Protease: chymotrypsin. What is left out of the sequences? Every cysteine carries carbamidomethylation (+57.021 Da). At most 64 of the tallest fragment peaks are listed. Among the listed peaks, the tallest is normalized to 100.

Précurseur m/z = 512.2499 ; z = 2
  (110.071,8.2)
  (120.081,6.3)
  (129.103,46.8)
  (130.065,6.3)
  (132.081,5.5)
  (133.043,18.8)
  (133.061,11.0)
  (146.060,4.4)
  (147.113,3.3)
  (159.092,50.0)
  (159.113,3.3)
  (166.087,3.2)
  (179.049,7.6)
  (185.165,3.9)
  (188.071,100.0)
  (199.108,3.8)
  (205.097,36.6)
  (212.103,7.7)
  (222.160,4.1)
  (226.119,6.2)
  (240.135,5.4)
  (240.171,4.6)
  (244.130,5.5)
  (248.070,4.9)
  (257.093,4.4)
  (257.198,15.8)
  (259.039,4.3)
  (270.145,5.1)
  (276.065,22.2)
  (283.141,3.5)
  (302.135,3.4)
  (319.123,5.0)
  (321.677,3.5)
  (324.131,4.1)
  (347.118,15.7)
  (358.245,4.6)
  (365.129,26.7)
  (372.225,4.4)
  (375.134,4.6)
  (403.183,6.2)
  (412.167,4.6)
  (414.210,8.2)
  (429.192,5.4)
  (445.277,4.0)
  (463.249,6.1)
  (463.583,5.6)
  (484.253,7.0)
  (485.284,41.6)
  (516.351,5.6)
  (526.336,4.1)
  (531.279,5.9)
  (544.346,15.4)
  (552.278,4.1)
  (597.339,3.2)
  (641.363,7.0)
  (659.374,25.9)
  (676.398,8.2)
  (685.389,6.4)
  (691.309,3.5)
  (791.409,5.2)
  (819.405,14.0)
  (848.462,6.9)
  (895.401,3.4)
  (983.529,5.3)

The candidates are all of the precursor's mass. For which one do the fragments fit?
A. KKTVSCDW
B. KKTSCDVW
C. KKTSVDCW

Which one? C, KKTSVDCW. How many b and y ions match? 6 for A, 6 for B and 9 for C.

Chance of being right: 99%
Peak identities: 133.04 = C(cam) immonium, 159.09 = W immonium, 205.10 = y1, 240.17 = b2-17, 257.20 = b2, 302.14 = internal SVD, 321.68 = b6-17^2, 347.12 = y2-18, 358.25 = b3, 365.13 = y2, 375.13 = internal VDC, 403.18 = internal TSVD, 445.28 = b4, 516.35 = a5, 526.34 = b5-18, 544.35 = b5, 641.36 = b6-18, 659.37 = b6, 791.41 = a7, 819.41 = b7, 895.40 = y7